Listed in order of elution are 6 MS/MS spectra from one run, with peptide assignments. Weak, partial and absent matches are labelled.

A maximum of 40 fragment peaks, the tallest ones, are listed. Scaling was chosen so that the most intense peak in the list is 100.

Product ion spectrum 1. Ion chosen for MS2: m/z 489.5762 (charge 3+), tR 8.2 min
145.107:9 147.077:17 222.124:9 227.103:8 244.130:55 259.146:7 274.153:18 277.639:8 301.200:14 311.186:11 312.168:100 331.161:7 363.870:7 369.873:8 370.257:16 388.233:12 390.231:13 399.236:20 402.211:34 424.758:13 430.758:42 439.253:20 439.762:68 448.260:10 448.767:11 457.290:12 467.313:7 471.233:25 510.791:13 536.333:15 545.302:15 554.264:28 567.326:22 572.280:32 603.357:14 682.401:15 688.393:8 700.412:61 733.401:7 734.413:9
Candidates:
1) [iTRAQ4plex]-EQST[Phospho]PPK[iTRAQ4plex]SPQ	about even
2) [iTRAQ4plex]-EQS[Phospho]TPPK[iTRAQ4plex]SPQ	about even
Positional isomers that this scan does not fully resolve.
From protein: La-related protein 4B (LARP4B, Q92615); Residues: 729-738
Matched peaks for the leading candidate:
  147.077 y1
  227.103 y2-17
  244.130 y2
  274.153 b1
  331.161 y3
  390.231 y6-18^2
  399.236 y6^2
  402.211 b2
  457.290 int PK[iTRAQ4plex]S
  467.313 int PPK[iTRAQ4plex]
  471.233 b3-18
  572.280 b4-98
  603.357 y4
  682.401 y5-18
  700.412 y5

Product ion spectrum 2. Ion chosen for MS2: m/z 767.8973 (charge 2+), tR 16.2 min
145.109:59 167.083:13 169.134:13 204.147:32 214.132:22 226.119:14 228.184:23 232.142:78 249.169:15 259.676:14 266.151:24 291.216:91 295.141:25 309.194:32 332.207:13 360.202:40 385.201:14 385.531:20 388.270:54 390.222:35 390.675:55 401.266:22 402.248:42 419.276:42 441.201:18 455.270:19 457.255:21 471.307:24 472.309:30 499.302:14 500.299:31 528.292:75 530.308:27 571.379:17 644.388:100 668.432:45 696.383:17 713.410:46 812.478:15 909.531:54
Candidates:
1) [iTRAQ4plex]-SQPAPVS[Phospho]PQQK[iTRAQ4plex]	almost certain
PTMs: an iTRAQ 4-plex tag on the N-terminus, phosphorylation on S7 and an iTRAQ 4-plex tag on K11; Monoisotopic mass: 1533.7796 Da; Error: +0.3 ppm; Backbone bonds with an ion: 7 of 10; From protein: Krueppel-like factor 10 (KLF10, Q13118); Residues: 243-253
Matched peaks:
  145.109 whole tag
  204.147 a1
  226.119 int QP
  232.142 b1
  266.151 int PAP
  291.216 y1
  332.207 a2
  360.202 b2
  401.266 y2-18
  402.248 y2-17
  419.276 y2
  455.270 y7-98^2
  457.255 b3
  500.299 a4
  528.292 b4
  530.308 y3-17
  644.388 y4
  713.410 y5-98
  812.478 y6-98
  909.531 y7-98

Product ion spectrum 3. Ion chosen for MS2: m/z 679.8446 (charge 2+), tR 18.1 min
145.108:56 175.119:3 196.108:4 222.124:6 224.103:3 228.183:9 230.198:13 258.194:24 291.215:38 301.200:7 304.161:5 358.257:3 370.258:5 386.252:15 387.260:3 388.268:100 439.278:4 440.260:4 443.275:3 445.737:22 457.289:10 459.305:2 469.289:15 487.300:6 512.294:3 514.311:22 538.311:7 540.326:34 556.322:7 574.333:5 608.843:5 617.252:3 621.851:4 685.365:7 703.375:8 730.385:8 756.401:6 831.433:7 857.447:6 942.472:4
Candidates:
1) [iTRAQ4plex]-IQTSETS[Phospho]PK[iTRAQ4plex]	highly likely
PTMs: an iTRAQ 4-plex tag on the N-terminus, phosphorylation on S7 and an iTRAQ 4-plex tag on K9; Monoisotopic mass: 1357.6734 Da; Error: +0.9 ppm; Backbone bonds with an ion: 7 of 8; From protein: Myelin transcription factor 1 (MYT1, Q01538); Residues: 604-612
Matched peaks:
  145.108 whole tag
  230.198 a1
  258.194 b1
  291.215 y1
  358.257 a2
  370.258 y2-18
  386.252 b2
  388.268 y2
  457.289 y3-98
  459.305 a3
  469.289 b3-18
  487.300 b3
  556.322 b4-18
  574.333 b4
  685.365 b5-18
  703.375 b5

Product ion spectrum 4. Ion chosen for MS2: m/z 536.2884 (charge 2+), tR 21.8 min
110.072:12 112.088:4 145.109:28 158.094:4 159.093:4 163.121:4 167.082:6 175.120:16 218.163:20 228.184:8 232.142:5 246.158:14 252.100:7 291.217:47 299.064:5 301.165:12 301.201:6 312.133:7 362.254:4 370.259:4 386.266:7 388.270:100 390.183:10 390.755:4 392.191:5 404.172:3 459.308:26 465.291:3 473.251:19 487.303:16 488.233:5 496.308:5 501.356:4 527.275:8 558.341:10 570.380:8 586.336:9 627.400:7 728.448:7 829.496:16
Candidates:
1) [iTRAQ4plex]-TTGS[Phospho]LPK[iTRAQ4plex]	highly likely
PTMs: an iTRAQ 4-plex tag on the N-terminus, phosphorylation on S4 and an iTRAQ 4-plex tag on K7; Monoisotopic mass: 1070.5617 Da; Error: +0.5 ppm; Backbone bonds with an ion: 4 of 6; From protein: Deoxynucleotidyltransferase terminal-interacting protein 2 (DNTTIP2, Q5QJE6); Residues: 71-77
Matched peaks:
  145.109 whole tag
  218.163 a1
  246.158 b1
  291.217 y1
  370.259 y2-18
  388.270 y2
  473.251 b4-98
  487.303 prec-98^2
  501.356 y3
  527.275 prec-18^2
  570.380 y4-98
  586.336 b5-98
  627.400 y5-98
  728.448 y6-98

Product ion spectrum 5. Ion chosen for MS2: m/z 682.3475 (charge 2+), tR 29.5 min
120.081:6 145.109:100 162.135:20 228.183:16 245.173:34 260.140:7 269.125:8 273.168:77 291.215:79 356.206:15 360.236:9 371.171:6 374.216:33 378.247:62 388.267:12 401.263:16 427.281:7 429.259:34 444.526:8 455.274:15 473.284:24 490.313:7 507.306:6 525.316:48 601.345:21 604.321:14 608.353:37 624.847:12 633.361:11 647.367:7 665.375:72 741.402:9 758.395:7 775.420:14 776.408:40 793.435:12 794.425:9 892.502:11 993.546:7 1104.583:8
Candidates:
1) [iTRAQ4plex]-QTVQGT[Phospho]FSK[iTRAQ4plex]	almost certain
PTMs: an iTRAQ 4-plex tag on the N-terminus, phosphorylation on T6 and an iTRAQ 4-plex tag on K9; Monoisotopic mass: 1362.6788 Da; Error: +1.2 ppm; Backbone bonds with an ion: 7 of 8; From protein: Uncharacterized protein C6orf132 (C6orf132, Q5T0Z8); Residues: 5-13
Matched peaks:
  120.081 imm F
  145.109 whole tag
  245.173 a1
  273.168 b1
  291.215 y1
  356.206 b2-18
  360.236 y2-18
  374.216 b2
  378.247 y2
  455.274 b3-18
  473.284 b3
  507.306 y3-18
  525.316 y3
  601.345 b4
  608.353 y4-98
  633.361 prec-98^2
  665.375 y5-98
  741.402 b6-98
  793.435 y6-98
  892.502 y7-98
  993.546 y8-98

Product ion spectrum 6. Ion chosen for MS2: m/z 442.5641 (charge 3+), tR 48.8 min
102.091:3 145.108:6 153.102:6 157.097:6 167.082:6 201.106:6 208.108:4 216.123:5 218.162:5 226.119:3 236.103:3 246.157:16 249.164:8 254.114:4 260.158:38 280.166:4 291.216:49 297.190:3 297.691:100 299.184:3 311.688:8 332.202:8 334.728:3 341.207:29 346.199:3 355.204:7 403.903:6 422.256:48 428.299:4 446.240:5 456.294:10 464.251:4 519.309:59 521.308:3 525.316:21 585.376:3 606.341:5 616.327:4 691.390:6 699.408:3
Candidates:
1) [iTRAQ4plex]-TPLS[Phospho]PSPMK[iTRAQ4plex]	almost certain
PTMs: an iTRAQ 4-plex tag on the N-terminus, phosphorylation on S4 and an iTRAQ 4-plex tag on K9; Monoisotopic mass: 1324.6706 Da; Error: -0.1 ppm; Backbone bonds with an ion: 6 of 8; From protein: Cytospin-A (SPECC1L, Q69YQ0); Residues: 865-873
Matched peaks:
  145.108 whole tag
  218.162 a1
  246.157 b1
  260.158 y3^2
  291.216 y1
  422.256 y2
  428.299 a3
  456.294 b3
  519.309 y3
  525.316 b4-98
  606.341 y4

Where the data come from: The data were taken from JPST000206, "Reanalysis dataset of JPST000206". Taxon: Homo sapiens. IMAC phosphopeptide enrichment, iTRAQ labelling (metastatic 116/117, parent 114/115), SCX fractionation, reversed-phase LC-MS/MS on LTQ Orbitrap Velos with HCD or CID fragmentation. Sample details: strain: HCT116; material: cells; extract: IMAC phosphopeptide enrichment; itraq mix: metastatic clone (116, 117) and non-metastatic parent clone (114, 115). The peptides come from proteins digested with trypsin. MS/MS acquired on LTQ Orbitrap Velos.